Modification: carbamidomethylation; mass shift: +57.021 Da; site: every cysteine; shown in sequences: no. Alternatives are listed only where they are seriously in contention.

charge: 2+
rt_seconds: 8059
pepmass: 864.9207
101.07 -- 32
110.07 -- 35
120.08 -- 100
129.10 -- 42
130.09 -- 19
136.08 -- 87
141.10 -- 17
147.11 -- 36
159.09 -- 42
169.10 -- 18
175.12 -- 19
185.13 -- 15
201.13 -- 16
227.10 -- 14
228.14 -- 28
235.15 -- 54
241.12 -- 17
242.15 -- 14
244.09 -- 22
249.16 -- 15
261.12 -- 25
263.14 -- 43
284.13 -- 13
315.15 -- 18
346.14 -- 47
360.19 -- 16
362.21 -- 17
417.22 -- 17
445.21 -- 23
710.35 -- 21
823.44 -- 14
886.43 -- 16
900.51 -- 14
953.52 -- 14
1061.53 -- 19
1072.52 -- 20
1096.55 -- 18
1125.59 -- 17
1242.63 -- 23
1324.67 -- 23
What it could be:
#1 FTDPATSWLSNFSQK (confidence 90%)
Calculated mass: 1727.8155 Da | Error: +6.6 ppm | Bonds covered: 5 of 14 | From protein: Msu1p (MSU1, A0A1D8PI61) | Observed mass: 1727.827 Da
Peak identities: y1 +K = 147.11, y3 +SQ = 362.21, y6 +SNF = 710.35, y7 +L = 823.44, y9 +SW = 1096.55, y1-H2O = 129.10, y1-NH3 = 130.09, b3-H2O = 346.14, internal-DPA = 284.13, imm(Q) = 101.07, imm(F) = 120.08, imm(W) = 159.09

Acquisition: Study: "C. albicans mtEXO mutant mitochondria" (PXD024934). The origin of the sample is Candida albicans. Experimental condition: material: isolated mitochondria; extract: FASP trypsin digest. The peptides result from digestion with trypsin. Acquired on LTQ Orbitrap Elite with HCD.